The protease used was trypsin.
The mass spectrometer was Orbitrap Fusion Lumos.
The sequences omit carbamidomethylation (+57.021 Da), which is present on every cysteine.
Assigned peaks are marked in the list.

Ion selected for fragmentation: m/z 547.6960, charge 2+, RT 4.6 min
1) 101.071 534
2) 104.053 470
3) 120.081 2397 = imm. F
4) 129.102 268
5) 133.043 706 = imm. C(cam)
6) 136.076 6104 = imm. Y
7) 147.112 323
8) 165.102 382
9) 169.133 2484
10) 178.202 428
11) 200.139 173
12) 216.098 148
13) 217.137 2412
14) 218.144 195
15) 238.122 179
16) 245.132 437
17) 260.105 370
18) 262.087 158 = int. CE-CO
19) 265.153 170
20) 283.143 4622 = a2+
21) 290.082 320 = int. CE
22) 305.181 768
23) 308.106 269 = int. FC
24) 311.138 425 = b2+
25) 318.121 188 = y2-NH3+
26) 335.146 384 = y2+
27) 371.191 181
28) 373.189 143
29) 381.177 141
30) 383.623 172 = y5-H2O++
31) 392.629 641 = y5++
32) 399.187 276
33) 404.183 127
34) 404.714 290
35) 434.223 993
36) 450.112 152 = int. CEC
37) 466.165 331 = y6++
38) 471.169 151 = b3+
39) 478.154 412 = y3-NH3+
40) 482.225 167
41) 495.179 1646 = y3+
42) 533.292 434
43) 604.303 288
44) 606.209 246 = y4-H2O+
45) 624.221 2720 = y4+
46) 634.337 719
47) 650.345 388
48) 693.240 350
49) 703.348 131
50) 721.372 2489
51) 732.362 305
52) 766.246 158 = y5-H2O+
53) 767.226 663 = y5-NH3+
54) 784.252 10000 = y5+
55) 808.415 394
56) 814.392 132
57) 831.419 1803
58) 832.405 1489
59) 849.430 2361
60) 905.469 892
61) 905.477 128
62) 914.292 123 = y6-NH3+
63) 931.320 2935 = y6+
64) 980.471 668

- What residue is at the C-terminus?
  R (arginine).

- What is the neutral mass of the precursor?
  Neutral mass = 2 × (m/z − 1.00728) = 1093.377 Da.

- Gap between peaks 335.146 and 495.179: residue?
  Here the gap is 160.033, a match for cysteine (C) with carbamidomethylation with its residue mass of 160.031.

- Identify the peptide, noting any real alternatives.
  YFCECCR
Confidence: high

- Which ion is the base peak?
  m/z 784.252 = y5+; the last 5 residues (CECCR), charge 1+.

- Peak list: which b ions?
  b2 and b3.